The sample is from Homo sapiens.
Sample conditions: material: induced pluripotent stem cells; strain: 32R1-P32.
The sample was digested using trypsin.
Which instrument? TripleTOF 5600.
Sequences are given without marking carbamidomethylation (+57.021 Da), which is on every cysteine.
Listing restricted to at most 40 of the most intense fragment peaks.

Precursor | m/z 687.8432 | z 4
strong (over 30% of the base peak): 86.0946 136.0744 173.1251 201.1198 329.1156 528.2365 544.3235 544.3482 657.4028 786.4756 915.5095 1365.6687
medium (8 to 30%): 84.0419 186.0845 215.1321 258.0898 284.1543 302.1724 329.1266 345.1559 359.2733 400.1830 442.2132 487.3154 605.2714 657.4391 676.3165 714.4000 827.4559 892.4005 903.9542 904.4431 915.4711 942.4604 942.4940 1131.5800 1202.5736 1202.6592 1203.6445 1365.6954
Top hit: TVTLQGNLDPCALYASEEEIGQLVK [0.90]
Modifications: only the fixed ones | Calculated monoisotopic mass: 2747.3688 Da | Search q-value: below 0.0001 | Protein: Uroporphyrinogen decarboxylase (UROD, P06132) | Residues: 298-322 | Protein's organism: Homo sapiens | Order not fixed by the main ion series: T1-V2, L4-L8, P10-L13, Y14-A15, S16-E17, Q22-K25
Annotation:
mz,ion
487.3154,y4
544.3482,y5
657.4391,y6
786.4756,y7
915.5095,y8
1131.5800,y10
1365.6954,y12
903.9542,y16(2+)
201.1198,b2
302.1724,b3
827.4559,b8
942.4940,b9
173.1251,a2
258.0898,internal-PC
329.1266,internal-PCA
400.1830,internal-GNLD
442.2132,internal-PCAL
676.3165,internal-PCALYA
86.0946,immonium L/I
136.0744,immonium Y